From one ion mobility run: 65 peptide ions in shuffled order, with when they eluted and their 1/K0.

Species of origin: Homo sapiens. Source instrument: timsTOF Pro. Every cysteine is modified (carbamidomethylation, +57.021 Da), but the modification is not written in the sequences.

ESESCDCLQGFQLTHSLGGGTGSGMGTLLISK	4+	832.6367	80.7	1.079
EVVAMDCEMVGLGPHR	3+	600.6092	56.0	0.900
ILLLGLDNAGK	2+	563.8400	67.4	0.931
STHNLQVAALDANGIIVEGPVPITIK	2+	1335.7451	85.2	1.346
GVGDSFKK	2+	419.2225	13.0	0.788
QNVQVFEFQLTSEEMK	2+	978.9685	75.9	1.163
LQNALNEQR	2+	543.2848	22.2	0.862
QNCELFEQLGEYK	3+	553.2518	52.3	0.847
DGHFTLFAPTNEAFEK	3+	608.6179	67.5	0.837
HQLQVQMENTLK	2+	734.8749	37.6	1.032
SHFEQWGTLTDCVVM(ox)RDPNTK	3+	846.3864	53.8	1.075
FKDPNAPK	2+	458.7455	13.8	0.793
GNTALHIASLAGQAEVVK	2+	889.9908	55.0	1.134
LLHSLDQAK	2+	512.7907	24.1	0.881
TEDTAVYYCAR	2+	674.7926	33.4	0.956
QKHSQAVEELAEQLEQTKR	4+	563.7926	44.3	0.872
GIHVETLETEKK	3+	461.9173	25.6	0.790
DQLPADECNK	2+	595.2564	22.2	0.898
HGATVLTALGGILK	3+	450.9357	71.8	0.801
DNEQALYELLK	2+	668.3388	74.4	0.982
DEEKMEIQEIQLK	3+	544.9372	53.4	0.825
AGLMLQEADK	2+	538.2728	38.6	0.866
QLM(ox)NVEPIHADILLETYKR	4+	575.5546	64.5	0.865
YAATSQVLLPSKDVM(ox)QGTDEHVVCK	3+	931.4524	46.8	1.141
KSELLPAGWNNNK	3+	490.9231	40.6	0.786
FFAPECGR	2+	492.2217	34.7	0.837
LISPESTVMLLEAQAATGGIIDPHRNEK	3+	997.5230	89.9	1.169
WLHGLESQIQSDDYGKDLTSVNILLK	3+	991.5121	82.6	1.067
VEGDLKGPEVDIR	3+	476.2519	41.4	0.824
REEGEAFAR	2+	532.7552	14.1	0.847
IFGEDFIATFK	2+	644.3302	83.6	0.945
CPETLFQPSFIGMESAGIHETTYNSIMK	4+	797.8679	86.3	1.030
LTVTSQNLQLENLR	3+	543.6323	60.1	0.850
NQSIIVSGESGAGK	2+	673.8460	30.3	0.946
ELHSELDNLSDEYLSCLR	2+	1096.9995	76.0	1.225
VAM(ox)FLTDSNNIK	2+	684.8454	46.3	0.970
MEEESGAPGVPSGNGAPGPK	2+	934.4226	36.1	1.092
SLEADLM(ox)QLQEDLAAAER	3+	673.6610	98.9	0.916
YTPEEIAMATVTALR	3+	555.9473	91.7	0.862
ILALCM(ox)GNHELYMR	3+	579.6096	52.9	0.871
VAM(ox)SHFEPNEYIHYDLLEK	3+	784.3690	62.4	1.065
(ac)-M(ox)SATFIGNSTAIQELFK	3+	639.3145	82.3	0.822
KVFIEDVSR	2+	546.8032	33.2	0.880
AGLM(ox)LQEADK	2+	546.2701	32.6	0.856
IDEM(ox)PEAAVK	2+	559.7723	28.3	0.862
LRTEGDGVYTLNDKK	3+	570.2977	27.8	0.879
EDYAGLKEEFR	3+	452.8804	41.9	0.790
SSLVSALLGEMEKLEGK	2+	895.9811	102.8	1.194
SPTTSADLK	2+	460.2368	17.6	0.801
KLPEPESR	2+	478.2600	16.2	0.830
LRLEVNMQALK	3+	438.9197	54.8	0.770
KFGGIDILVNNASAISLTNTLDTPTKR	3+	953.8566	82.5	1.214
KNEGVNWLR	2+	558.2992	32.5	0.882
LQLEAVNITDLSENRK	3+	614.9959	62.1	0.905
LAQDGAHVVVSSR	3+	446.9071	25.4	0.792
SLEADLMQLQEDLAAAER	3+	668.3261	101.7	0.920
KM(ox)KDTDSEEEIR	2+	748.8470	3.9	0.990
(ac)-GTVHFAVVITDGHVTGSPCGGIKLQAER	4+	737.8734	62.6	1.024
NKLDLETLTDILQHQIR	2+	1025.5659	85.4	1.234
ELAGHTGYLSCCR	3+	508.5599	30.2	0.810
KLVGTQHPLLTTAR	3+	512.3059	29.5	0.875
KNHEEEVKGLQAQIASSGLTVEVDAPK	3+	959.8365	56.6	1.098
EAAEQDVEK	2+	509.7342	11.8	0.842
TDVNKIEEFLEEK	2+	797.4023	65.0	1.083
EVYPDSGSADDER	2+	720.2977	26.6	0.962